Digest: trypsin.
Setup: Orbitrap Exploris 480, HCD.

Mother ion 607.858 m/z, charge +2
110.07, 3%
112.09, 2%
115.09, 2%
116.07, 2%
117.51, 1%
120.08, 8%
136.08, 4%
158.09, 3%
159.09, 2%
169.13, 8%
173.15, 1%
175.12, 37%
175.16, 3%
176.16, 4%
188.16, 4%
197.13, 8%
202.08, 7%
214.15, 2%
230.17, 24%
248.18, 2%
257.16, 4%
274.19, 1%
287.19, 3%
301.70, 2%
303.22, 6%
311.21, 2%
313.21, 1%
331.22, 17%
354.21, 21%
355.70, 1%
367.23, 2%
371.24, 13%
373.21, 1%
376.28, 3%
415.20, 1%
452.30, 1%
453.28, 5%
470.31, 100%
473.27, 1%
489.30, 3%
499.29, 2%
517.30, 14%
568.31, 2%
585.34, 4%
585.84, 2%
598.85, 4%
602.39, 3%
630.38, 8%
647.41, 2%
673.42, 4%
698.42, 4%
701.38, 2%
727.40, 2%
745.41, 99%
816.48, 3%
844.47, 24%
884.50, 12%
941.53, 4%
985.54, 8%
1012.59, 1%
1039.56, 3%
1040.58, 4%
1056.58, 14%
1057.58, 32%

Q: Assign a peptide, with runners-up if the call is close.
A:
1. (tmt)-TWIDVPVR (near certain)

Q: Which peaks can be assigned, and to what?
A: Imm-R-NH3 = 112.09; y1-NH3 = 158.09; Imm-W = 159.09; int VP-CO = 169.13; y1 = 175.12; int VP = 197.13; whole tag = 230.17; y2-NH3 = 257.16; y2 = 274.19; a1 = 303.22; b1 = 331.22; y3-NH3 = 354.21; y3 = 371.24; int WID = 415.20; y4-H2O = 452.30; y4-NH3 = 453.28; y4 = 470.31; a2 = 489.30; b2-H2O = 499.29; b2 = 517.30; y5-NH3 = 568.31; y5 = 585.34; p-H2O^2+ = 598.85; a3 = 602.39; b3 = 630.38; y6 = 698.42; b4-H2O = 727.40; b4 = 745.41; a5 = 816.48; b5 = 844.47; y7 = 884.50; b6 = 941.53

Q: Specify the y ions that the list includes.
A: y1, y2, y3, y4, y5, y6 and y7.

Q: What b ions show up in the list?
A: b1, b2, b3, b4, b5 and b6.

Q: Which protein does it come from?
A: MFS transporter (EU348_02645, A0A411DIC3, Chryseobacterium indologenes), residues 63 to 70.